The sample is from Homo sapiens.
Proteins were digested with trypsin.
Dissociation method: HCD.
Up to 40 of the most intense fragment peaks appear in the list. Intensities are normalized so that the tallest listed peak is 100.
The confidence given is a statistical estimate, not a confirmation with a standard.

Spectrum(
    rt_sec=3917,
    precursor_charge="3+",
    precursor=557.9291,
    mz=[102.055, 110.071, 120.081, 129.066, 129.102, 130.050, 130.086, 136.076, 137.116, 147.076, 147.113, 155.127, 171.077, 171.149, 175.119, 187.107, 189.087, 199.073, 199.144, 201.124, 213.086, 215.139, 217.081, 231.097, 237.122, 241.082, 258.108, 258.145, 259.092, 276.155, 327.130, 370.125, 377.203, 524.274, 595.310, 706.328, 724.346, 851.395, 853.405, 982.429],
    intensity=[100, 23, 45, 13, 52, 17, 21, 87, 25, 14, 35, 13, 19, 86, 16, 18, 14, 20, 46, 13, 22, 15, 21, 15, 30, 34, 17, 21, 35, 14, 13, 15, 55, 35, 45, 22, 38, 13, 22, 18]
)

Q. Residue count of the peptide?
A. 15 residues long.

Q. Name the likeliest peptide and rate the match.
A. VVSSTSEEEEAFTEK (0.99)

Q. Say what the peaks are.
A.
102.055  E immonium
120.081  F immonium
129.102  y1-H2O
130.086  y1-NH3
147.113  y1
171.077  int(ST-H2O)
171.149  a2
187.107  int(VS)
189.087  int(ST)
199.073  int(SE-H2O)
199.144  b2
213.086  int(TE-H2O)
217.081  int(SE)
231.097  int(TE)
241.082  int(EE-H2O)
258.145  y2-H2O
259.092  int(EE)
276.155  y2
377.203  y3
524.274  y4
595.310  y5
724.346  y6
853.405  y7
982.429  y8

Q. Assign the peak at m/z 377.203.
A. The ion observed at m/z 377.203 is y3. It represents the last 3 residues (TEK), charge 1+.

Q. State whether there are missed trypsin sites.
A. No missed sites.

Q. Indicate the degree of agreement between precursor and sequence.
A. By calculation the m/z is 557.9247, which means an error of +7.9 ppm.